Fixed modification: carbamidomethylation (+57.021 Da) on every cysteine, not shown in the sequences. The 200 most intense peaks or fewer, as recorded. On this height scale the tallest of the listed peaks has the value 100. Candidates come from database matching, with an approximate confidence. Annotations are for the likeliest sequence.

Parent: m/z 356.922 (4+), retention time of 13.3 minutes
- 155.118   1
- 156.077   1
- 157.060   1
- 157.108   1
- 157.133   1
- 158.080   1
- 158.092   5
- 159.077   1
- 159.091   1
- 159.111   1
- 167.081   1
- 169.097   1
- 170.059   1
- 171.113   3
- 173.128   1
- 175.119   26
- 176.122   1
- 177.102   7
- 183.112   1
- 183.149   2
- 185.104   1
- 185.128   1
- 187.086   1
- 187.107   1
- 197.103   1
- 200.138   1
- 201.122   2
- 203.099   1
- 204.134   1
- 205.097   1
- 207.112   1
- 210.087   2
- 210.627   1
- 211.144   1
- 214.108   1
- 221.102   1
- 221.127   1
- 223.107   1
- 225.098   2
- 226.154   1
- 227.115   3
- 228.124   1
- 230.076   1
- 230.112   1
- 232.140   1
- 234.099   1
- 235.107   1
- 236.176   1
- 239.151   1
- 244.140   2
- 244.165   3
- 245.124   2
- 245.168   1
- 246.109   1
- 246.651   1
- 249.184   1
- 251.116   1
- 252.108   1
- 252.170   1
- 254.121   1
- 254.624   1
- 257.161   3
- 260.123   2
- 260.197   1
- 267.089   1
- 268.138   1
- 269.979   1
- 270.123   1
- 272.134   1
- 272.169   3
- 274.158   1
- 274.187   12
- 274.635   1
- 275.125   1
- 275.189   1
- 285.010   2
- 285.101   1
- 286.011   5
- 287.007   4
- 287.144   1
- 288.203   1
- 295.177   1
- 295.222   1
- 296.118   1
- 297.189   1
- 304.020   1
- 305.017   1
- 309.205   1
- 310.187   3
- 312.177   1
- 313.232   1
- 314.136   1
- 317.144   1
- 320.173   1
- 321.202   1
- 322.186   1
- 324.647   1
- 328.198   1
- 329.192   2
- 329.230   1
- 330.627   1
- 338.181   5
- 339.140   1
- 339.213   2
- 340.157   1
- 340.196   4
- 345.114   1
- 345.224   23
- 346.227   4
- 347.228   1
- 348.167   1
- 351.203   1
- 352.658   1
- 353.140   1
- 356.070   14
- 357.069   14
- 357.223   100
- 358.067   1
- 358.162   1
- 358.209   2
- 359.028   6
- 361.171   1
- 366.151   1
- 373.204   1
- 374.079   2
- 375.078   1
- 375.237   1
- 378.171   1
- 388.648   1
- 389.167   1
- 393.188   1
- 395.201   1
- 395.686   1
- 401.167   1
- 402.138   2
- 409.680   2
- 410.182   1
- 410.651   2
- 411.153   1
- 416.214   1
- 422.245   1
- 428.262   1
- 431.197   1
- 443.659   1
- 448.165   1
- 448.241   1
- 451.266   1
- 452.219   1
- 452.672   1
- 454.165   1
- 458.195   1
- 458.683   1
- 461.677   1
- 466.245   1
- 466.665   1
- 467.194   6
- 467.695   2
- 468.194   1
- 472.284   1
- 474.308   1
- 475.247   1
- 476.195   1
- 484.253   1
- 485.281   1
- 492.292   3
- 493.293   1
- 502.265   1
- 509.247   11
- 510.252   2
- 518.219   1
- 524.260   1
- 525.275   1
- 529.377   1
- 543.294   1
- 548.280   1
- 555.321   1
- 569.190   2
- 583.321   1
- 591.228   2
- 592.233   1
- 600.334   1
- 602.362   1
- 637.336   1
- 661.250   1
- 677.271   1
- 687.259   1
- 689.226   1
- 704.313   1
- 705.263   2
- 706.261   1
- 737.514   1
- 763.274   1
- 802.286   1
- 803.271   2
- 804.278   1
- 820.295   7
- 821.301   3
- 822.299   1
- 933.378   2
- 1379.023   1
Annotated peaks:
175.119 y1
274.187 y2
345.224 y3
492.292 y4
246.651 y4++
171.113 b2
704.313 b7
352.658 b7++
409.680 b8++
933.378 b9
467.194 b9++
157.108 y1-H2O
158.092 y1-NH3
257.161 y2-NH3
328.198 y3-NH3
401.167 b8-NH3++
458.683 b9-NH3++
200.138 a3
252.108 internal GGH
389.167 internal GGHH
454.165 internal HSDN
176.122 y1 isotope
275.189 y2 isotope
346.227 y3 isotope
347.228 y3 2nd isotope
410.182 b8++ isotope
467.695 b9++ isotope
468.194 b9++ 2nd isotope
493.293 y4 isotope
Interpretation: IGGHHSDNDFAVR
Probability correct: 0.99
Other contenders: -
PTMs: none
Elemental formula: C60H89N21O20
Theoretical neutral mass: 1423.6593 Da
Cleavages seen: 7 of 12
Precursor neutral mass: 1423.659 Da

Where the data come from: This one is from Nicotiana benthamiana. Experimental condition: material: leaf; treatment: AZD-8055 (TOR inhibitor); dose: 10 µM. Proteins were digested with trypsin. Fragment spectra were generated by HCD and measured on Q Exactive.